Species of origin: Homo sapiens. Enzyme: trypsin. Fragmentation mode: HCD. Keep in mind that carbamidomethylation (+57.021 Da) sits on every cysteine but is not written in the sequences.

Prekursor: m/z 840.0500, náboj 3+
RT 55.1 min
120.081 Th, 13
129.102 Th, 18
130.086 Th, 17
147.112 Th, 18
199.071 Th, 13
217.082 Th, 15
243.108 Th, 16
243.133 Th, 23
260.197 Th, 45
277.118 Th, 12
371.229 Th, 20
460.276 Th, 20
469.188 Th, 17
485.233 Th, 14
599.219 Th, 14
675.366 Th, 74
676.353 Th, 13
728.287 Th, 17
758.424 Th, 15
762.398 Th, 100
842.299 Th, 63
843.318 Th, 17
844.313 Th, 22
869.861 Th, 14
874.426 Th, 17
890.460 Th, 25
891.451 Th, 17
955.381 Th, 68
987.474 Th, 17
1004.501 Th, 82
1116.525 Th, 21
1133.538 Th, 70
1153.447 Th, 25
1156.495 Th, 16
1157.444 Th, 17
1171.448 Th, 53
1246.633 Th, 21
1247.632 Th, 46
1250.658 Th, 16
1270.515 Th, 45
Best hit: [Acetyl]-HSGFEDELSEVLENQSSQAELK (prob. 90%)
Chemical formula: C106H164N28O43
Precursor mass error: -8.9 ppm
Share of listed intensity explained: 58%
Bonds covered: 10 of 21
Observed mass: 2517.128 Da
Stretches of unproven order: H1-E7, L8-V11, S17-Q18, A19-E20
Peak identities: y7 at 762.398, y9 at 1004.501, y6 at 675.366, y10 at 1133.538, y2 at 260.197, y8 at 890.460, EL internal at 243.133, b7 at 844.313, y10-NH3 at 1116.525, y11 at 1246.633, y3-H2O at 371.229, y4 at 460.276, y1-H2O at 129.102, y1 at 147.112, y1-NH3 at 130.086, y9-NH3 at 987.474, NQ internal at 243.108, SE internal at 217.082, LENQ internal at 485.233, SE-H2O internal at 199.071, imm(F) at 120.081, FE internal at 277.118